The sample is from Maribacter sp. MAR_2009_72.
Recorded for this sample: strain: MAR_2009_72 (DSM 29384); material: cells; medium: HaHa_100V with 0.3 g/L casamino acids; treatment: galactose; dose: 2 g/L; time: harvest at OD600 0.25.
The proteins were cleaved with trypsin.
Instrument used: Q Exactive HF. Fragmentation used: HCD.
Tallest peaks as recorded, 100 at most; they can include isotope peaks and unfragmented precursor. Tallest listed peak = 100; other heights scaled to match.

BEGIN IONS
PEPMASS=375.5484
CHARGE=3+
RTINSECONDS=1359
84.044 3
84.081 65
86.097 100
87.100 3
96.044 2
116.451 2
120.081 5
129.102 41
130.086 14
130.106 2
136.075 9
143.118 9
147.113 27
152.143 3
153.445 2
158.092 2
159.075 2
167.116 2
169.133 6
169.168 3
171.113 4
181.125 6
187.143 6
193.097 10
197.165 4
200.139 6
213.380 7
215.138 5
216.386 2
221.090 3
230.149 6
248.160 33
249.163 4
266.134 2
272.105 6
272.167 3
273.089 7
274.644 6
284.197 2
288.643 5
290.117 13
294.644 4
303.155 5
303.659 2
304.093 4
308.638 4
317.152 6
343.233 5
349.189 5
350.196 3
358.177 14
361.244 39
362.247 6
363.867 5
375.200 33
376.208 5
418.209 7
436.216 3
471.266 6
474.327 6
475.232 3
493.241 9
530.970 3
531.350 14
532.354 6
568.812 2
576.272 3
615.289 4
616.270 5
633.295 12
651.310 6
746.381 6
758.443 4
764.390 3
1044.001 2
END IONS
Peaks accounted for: {"147.113": "y1", "248.160": "y2", "361.244": "y3", "181.125": "y3²⁺", "474.327": "y4", "531.350": "y5", "349.189": "b3", "436.216": "b4", "493.241": "b5", "651.310": "b7", "764.390": "b8", "129.102": "y1-H2O", "130.086": "y1-NH3", "230.149": "y2-H2O", "343.233": "y3-H2O", "758.443": "y8-H2O", "418.209": "b4-H2O", "475.232": "b5-H2O", "576.272": "b6-H2O", "288.643": "b6-H2O²⁺", "633.295": "b7-H2O", "317.152": "b7-H2O²⁺", "746.381": "b8-H2O", "143.118": "int GI-CO", "159.075": "int GT", "171.113": "int GI", "187.143": "int LT-CO", "193.097": "int GY-CO", "215.138": "int LT", "221.090": "int GY", "284.197": "int GIL", "84.081": "immonium K-NH3", "86.097": "immonium L/I", "136.075": "immonium Y", "87.100": "immonium L/I 13C", "130.106": "y1-H2O 13C", "249.163": "y2 13C", "350.196": "b3 13C", "362.247": "y3 13C", "532.354": "y5 13C"}
First choice: KGYSGTGILTK
Confidence: 99%
Molecular formula: C50H85N13O16
Matched intensity: 73%
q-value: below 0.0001
Precursor neutral mass: 1123.623 Da
Stretches of unproven order: K1-Y3